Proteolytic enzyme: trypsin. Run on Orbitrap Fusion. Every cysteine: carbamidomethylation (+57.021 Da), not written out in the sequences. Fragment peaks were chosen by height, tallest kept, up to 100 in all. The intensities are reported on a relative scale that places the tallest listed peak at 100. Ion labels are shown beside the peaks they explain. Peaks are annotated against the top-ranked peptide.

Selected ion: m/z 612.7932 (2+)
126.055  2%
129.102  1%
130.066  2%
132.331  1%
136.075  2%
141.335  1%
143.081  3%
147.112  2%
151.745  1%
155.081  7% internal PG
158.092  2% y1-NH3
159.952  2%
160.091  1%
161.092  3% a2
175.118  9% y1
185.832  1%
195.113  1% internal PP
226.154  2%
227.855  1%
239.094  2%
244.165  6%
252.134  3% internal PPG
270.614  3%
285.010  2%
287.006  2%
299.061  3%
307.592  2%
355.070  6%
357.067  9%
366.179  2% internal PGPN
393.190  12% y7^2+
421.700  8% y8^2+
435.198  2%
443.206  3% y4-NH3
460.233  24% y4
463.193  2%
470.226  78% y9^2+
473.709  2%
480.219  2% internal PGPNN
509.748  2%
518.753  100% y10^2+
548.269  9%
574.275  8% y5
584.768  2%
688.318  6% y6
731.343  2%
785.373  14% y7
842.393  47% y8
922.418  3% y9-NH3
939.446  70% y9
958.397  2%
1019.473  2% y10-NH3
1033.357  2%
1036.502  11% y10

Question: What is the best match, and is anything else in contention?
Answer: STPPGPNNPGMR - 0.99

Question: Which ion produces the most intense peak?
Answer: m/z 518.753, ion y10^2+, the last 10 residues (PPGPNNPGMR), charge 2+.

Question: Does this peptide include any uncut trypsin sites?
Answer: No missed sites.

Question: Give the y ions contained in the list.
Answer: y1, y4, y5, y6, y7, y8, y9 and y10.

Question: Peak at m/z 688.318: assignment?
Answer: What appears at m/z 688.318 is y6, namely the last 6 residues (NNPGMR), charge 1+.